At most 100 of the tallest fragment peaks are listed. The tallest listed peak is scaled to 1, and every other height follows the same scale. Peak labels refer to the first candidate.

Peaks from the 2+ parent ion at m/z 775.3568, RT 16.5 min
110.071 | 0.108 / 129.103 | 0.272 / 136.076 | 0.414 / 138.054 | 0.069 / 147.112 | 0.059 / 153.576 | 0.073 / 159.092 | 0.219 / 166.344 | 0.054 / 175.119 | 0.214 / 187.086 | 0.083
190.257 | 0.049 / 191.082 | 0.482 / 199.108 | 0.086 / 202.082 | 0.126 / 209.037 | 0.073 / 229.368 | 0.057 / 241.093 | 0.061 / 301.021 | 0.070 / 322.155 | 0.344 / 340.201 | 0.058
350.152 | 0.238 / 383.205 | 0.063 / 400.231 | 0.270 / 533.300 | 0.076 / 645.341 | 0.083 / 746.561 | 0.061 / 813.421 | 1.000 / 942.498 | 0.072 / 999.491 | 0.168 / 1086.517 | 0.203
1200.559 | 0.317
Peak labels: Y immonium = 136.08 | W immonium = 159.09 | y1 = 175.12 | internal TP = 199.11 | internal NS = 202.08 | a2 = 322.16 | b2 = 350.15 | y4-NH3 = 383.21 | y4 = 400.23 | y7 = 645.34 | y9 = 813.42 | y11 = 999.49 | y12 = 1086.52 | y13 = 1200.56
Plausible peptides:
- YWNSGEPASGTPAGR (firm, 99%)
Elemental formula: C67H96N20O23; Calculated monoisotopic mass: 1548.6957 Da; Precursor error: +2.1 ppm; Bonds covered: 7 of 14; Protein match: Uncharacterized protein (NITMOv2_4476, A0A0K2GIT2); Protein positions: 75-89; Taxon: Nitrospira moscoviensis; Measured neutral mass: 1548.699 Da; Cleavage: one end was not made by the enzyme; Order taken from the database: Y1-W2, G5-E6, P7-A8, S9-T11, P12-G14

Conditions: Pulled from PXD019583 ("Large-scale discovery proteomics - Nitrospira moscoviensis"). Biological source: Nitrospira moscoviensis. Recorded for this sample: strain: M-1; genome: NZ_CP011801.1; material: cells; medium: NOB mineral salts medium with nitrite; setting: membrane bioreactor, steady state; extract: membrane protein fraction (DDM solubilised). The sample was digested using trypsin. Run on Q Exactive.